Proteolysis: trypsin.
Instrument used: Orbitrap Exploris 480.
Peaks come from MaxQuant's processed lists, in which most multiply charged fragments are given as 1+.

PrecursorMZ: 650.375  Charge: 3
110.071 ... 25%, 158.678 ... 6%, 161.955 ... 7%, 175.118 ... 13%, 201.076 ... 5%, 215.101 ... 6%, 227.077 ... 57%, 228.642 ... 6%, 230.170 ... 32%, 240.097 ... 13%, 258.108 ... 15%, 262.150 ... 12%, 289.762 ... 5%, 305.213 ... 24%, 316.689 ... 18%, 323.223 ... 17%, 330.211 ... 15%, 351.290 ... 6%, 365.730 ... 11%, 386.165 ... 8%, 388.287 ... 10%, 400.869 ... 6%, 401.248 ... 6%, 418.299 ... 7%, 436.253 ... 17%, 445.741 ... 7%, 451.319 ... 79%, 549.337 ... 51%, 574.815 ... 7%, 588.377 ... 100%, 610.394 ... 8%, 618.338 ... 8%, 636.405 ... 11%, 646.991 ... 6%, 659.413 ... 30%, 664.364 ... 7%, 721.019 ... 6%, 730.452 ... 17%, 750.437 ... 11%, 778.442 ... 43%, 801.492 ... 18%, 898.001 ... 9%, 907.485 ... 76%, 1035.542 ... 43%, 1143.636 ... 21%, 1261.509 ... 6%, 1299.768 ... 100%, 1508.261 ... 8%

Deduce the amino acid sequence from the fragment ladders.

In neutral form, the 3+ precursor at m/z 650.375 has a mass of 1948.103 Da.

y fragments, read from the C-terminus, starting with one water and one proton (19.018):
y1 451.319: +432.301 = K(+304.21)
y2 588.377: +137.058 = H
y3 659.413: +71.036 = A
y4 730.452: +71.039 = A
y5 801.492: +71.040 = A
Between the last y ion and the whole peptide (MH+): 1147.62 = an unread stretch

From the N-terminus, the b series, with one proton (1.007) as its origin:
b1 436.253: +435.246 = M with the terminal +304.21
b2 549.337: +113.084 = L/I
b4 778.442: +229.105 = a gap consistent with Q + T
b5 907.485: +129.043 = E
b6 1035.542: +128.057 = Q

b 1035.542 plus y 801.492 differs from the neutral mass plus two protons by 113.08 = L/I

Reading, N- to C-terminus: [TMTpro]-ML<gap 229.105>EQLAAAHK[TMTpro] (unresolved stretches are given as masses). Leu and Ile weigh the same, so both are written L.

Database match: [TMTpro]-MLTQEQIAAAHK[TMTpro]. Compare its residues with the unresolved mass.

Gap 229.105 -> TQ (229.106)
Peptide mass: 1948.106 Da (calculated).

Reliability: almost certain
Peak identities:
| m/z | ion |
|---|---|
| 110.07 | H immonium |
| 240.10 | int QE-H2O |
| 258.11 | int QE |
| 305.21 | cleaved tag |
| 330.21 | y3^2 |
| 365.73 | y4^2 |
| 386.17 | int QEQ |
| 401.25 | y5^2 |
| 436.25 | b1 |
| 451.32 | y1 |
| 549.34 | b2 |
| 588.38 | y2 |
| 659.41 | y3 |
| 730.45 | y4 |
| 778.44 | b4 |
| 801.49 | y5 |
| 907.49 | b5 |
| 1035.54 | b6 |